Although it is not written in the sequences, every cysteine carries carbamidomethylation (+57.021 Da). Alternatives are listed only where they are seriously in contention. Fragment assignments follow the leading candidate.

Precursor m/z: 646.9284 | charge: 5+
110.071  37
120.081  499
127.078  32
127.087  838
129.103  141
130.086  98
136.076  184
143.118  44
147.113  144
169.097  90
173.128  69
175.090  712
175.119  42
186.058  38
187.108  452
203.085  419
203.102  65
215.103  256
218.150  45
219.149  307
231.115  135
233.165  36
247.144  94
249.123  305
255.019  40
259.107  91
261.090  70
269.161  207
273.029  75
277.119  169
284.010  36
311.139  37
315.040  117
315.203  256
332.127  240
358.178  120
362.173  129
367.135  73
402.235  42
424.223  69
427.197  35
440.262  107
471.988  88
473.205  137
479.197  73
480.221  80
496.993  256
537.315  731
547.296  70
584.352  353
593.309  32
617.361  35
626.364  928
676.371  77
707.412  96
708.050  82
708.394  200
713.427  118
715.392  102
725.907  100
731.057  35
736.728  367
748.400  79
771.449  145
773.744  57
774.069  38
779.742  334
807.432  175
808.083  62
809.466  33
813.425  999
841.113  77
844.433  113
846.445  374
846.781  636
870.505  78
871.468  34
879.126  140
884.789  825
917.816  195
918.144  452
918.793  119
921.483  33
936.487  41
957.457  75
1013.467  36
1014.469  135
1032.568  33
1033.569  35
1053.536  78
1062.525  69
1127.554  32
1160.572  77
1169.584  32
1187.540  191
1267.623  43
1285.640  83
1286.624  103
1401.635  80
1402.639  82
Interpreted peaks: 147.113: y1 | 218.150: y2 | 315.203: y3 | 402.235: y4 | 626.364: y11++ | 736.728: y19+++ | 779.742: y20+++ | 813.425: y21+++ | 846.445: y22+++ | 884.789: y23+++ | 917.816: y24+++ | 1053.536: y27+++ | 203.085: b2 | 332.127: b3 | 479.197: b4 | 129.103: y1-H2O | 130.086: y1-NH3 | 617.361: y11-H2O++ | 175.090: a2 | 362.173: internal FVD | 120.081: imm. F | 136.076: imm. Y | 846.781: y22+++ iso1 | 918.144: y24+++ iso1
Candidates, best first:
  AMEFVDVTESNARWVQDFRLKAYASPAK as its M+1 isotope (0.65)
  AMEFVDVTESNARWVQ[Deamidated]DFRLKAYASPAK (0.20)
Deamidation and a 13C precursor both add about 1 Da.
From protein: Glutamine amidotransferase-like class 1 domain-containing protein 1 (GATD1, Q8NB37); Location: 50-77; Neutral mass: 3229.606 Da (M+1 peak)

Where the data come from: Sample from Homo sapiens. Protease: trypsin. Fragmentation: HCD.